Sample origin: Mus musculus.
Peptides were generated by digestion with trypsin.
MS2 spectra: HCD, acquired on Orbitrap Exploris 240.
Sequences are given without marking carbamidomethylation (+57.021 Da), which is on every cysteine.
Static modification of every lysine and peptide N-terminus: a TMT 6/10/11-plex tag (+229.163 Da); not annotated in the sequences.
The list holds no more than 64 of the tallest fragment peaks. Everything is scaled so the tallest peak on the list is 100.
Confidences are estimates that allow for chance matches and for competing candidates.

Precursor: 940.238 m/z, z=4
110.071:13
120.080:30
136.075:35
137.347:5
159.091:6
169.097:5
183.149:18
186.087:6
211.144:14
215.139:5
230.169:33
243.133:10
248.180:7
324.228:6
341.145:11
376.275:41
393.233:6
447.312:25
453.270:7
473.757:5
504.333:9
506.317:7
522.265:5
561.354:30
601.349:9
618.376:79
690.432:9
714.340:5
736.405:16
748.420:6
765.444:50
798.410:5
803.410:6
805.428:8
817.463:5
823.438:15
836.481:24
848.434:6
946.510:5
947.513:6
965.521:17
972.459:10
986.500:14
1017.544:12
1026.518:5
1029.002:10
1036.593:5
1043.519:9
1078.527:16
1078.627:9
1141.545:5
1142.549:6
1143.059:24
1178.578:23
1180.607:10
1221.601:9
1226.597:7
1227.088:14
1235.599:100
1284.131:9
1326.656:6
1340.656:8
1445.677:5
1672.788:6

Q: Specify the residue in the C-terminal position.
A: Lysine, K.

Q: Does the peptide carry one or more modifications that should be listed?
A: The answer is no.

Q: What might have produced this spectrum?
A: YLTESYGTGQDIDDRIVEANPLLEAFGNAK (99%)

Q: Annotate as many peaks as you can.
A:
| m/z | ion |
|---|---|
| 120.080 | imm F |
| 136.075 | imm Y |
| 183.149 | int(PL-CO) |
| 186.087 | int(GQ) |
| 211.144 | int(PL) |
| 215.139 | int(LT) |
| 230.169 | intact tag |
| 243.133 | int(LE) |
| 324.228 | int(PLL) |
| 376.275 | y1 |
| 393.233 | b1 |
| 447.312 | y2 |
| 453.270 | int(PLLE) |
| 506.317 | b2 |
| 561.354 | y3 |
| 601.349 | y4-NH3 |
| 618.376 | y4 |
| 736.405 | b4 |
| 748.420 | y5-NH3 |
| 765.444 | y5 |
| 805.428 | b5-H2O |
| 823.438 | b5 |
| 836.481 | y6 |
| 947.513 | y7-H2O |
| 965.521 | y7 |
| 972.459 | b15++ |
| 986.500 | b6 |
| 1029.002 | b16++ |
| 1043.519 | b7 |
| 1078.527 | b17++ |
| 1143.059 | b18++ |
| 1178.578 | b19++ |
| 1226.597 | b20-H2O++ |
| 1227.088 | b20-NH3++ |
| 1235.599 | b20++ |
| 1284.131 | b21++ |
| 1340.656 | b22++ |
| 1672.788 | b13 |

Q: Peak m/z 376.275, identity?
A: For m/z 376.275, the assignment is y1: the last residue (K), charge 1+.

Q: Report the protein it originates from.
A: Unconventional myosin-VI (Myo6, Q64331), residues 167 to 196.